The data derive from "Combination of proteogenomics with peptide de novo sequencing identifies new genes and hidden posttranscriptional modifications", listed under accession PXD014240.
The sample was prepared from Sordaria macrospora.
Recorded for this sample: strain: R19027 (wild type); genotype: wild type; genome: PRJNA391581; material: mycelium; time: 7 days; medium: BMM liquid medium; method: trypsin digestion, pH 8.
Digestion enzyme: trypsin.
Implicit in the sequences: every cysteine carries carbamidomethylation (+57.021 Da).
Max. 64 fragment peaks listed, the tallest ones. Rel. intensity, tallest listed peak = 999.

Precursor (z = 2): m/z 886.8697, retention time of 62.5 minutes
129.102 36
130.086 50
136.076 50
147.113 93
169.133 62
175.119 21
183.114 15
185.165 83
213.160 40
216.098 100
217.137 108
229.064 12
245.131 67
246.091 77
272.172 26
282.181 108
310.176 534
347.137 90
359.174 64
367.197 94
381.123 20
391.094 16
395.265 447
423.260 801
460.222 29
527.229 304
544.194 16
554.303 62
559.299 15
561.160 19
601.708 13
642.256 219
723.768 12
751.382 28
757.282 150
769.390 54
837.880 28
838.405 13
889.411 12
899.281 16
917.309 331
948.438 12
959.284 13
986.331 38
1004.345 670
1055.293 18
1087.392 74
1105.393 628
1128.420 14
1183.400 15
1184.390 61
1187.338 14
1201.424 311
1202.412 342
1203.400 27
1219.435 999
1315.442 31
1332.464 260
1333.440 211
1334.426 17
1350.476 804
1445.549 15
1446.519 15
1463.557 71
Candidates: {"[-17.0265]-QVVIMNTSCDDCGYK": "confident"}
Modifications: cyclisation to pyroglutamate on the N-terminus
Formula: C72H113N19O27S3
Precursor mass error: +1.9 ppm
Matched intensity: 94%
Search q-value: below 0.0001
Source protein: Zinc finger ZPR1-type domain-containing protein (SMACR_06257, A0A8S8ZHM8)
Residues: 348-362
Measured neutral mass: 1771.725 Da
Order taken from the database: Q1-V3
Ion assignments: y1+ 147.113 | y3+ 367.197 | y4+ 527.229 | y5+ 642.256 | y6+ 757.282 | y7+ 917.309 | y8+ 1004.345 | y9+ 1105.393 | y10+ 1219.435 | y11+ 1350.476 | b3+ 310.176 | b4+ 423.260 | b5+ 554.303 | b7+ 769.390 | b13+ 1463.557 | y1-H2O+ 129.102 | y1-NH3+ 130.086 | y8-H2O+ 986.331 | y9-H2O++ 544.194 | y10-H2O+ 1201.424 | y10-NH3+ 1202.412 | y10-NH3++ 601.708 | y11-H2O+ 1332.464 | y11-NH3+ 1333.440 | y12-NH3++ 723.768 | b7-H2O+ 751.382 | b8-H2O+ 838.405 | b13-H2O+ 1445.549 | a2+ 183.114 | a3+ 282.181 | a4+ 395.265 | internal VI-CO 185.165 | internal VI 213.160 | internal NT 216.098 | internal IM-CO 217.137 | internal IM 245.131 | internal MN 246.091 | internal MNT 347.137 | internal IMN 359.174 | internal CGY 381.123 | internal CDD 391.094 | internal IMNT 460.222 | immonium Y 136.076